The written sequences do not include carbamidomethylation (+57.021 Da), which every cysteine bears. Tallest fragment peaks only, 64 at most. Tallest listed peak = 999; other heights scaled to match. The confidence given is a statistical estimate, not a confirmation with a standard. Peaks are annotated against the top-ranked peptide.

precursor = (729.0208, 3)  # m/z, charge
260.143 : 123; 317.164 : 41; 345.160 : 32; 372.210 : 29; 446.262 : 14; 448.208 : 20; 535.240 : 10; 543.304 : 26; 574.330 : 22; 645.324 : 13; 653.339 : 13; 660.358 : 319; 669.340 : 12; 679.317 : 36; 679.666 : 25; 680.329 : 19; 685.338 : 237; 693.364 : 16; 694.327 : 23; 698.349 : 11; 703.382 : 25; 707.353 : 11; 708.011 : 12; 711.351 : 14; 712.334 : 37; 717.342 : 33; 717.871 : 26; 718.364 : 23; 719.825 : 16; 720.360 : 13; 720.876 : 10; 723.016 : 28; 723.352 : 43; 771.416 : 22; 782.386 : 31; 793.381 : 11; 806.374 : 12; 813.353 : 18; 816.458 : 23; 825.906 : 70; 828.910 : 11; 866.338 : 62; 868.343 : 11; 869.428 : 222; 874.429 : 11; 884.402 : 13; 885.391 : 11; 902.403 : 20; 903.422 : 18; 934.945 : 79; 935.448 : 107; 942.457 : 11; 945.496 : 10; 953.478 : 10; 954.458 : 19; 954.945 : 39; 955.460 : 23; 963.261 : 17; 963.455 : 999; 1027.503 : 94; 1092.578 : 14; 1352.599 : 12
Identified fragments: b2 (260.143), b3 (317.164), b4 (448.208), b5 (535.240), y5 (574.330), y11++ (660.358), y18+++ (685.338), y6 (703.382), y12++ (717.871), prec-H2O+++ (723.016), prec-NH3+++ (723.352), y13++ (782.386), b14++ (806.374), y7 (816.458), y14++ (825.906), b8 (866.338), y15++ (869.428), y16++ (934.945), y16++ isotope (935.448), y8 (945.496), y17-H2O++ (954.458), y17-NH3++ (954.945), y17++ (963.455), y18++ (1027.503), y9 (1092.578)
Possible identities:
* MKGMSSEDARFELEQATVR [0.99]
Molecular formula: C90H149N27O32S2
Mass error: +4.7 ppm
Matched intensity: 80%
Protein match: ATP synthase epsilon chain (atpC, Q1CX38)
Position in protein: 104-122
Organism: Myxococcus xanthus
Measured neutral mass: 2184.041 Da
Order taken from the database: A9-R10, Q15-R19

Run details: Source species: Myxococcus xanthus DK 1622. The sample: strain: DK1622 background; material: cells. The protease here was trypsin. Setup: Orbitrap Exploris 480, HCD.